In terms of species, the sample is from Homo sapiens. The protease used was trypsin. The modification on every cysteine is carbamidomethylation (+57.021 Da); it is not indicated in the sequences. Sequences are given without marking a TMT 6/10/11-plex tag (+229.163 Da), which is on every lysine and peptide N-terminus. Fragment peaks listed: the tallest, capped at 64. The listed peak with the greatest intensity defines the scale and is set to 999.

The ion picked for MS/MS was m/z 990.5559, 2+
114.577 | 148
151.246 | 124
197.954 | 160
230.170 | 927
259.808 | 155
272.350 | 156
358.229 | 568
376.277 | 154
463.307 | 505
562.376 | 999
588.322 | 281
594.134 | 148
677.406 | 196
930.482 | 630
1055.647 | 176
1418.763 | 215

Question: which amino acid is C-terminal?
Lysine, written K.

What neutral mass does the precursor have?
Evaluating 2 × (m/z − 1.00728) gives 1979.097 Da.

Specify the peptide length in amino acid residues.
It contains 13 residues.

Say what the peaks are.
cleaved tag 230.170
b1 358.229
y1 376.277
y2 463.307
y3 562.376
b3 588.322
y4 677.406
b6 930.482
b10 1418.763

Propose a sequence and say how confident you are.
QTELNDFLLDVSK, confident

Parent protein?
cAMP and cAMP-inhibited cGMP 3',5'-cyclic phosphodiesterase 10A (PDE10A, Q9Y233), residues 522 to 534.